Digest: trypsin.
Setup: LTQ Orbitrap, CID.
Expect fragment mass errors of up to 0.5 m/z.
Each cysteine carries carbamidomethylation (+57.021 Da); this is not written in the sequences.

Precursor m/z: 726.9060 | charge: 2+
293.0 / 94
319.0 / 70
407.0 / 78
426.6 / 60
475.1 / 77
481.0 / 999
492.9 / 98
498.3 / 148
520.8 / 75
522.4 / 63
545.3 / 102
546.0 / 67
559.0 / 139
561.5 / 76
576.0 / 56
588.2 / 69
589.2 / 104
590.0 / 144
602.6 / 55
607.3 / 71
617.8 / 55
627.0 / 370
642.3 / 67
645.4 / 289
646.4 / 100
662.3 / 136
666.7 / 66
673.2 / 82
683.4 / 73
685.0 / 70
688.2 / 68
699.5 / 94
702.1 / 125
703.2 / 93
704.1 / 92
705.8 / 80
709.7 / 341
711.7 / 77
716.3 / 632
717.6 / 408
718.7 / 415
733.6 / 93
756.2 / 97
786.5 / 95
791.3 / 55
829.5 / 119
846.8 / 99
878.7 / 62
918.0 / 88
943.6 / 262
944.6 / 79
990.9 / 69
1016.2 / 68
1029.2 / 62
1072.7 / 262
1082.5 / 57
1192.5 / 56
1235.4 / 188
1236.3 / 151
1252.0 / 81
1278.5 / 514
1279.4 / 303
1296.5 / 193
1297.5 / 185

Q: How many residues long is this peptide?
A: 12 amino acid residues.

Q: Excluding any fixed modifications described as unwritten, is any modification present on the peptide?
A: Modifications to report: none.

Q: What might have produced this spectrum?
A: {"SIYENIAFALRR": "99%"}

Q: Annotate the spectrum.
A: b4-H2O = 475.1; y8(2+) = 481.0; y4-NH3 = 498.3; y9(2+) = 545.3; b5-H2O = 589.2; b5-NH3 = 590.0; b5 = 607.3; y10(2+) = 627.0; y5-NH3 = 645.4; y5-NH3 iso1 = 646.4; y5 = 662.3; y11(2+) = 683.4; prec-H2O(2+) = 717.6; prec-NH3(2+) = 718.7; y6 = 733.6; b7 = 791.3; y7-NH3 = 829.5; b11 = 1278.5; b11 iso1 = 1279.4

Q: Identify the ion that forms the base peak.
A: At m/z 481.0 the ion is y8(2+), which denotes the last 8 residues (NIAFALRR), charge 2+.

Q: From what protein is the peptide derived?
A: Phosphate ABC transporter ATP-binding protein (PhoT family) (C8U37_106145, A0A2T5IMF4), residues 117 to 128.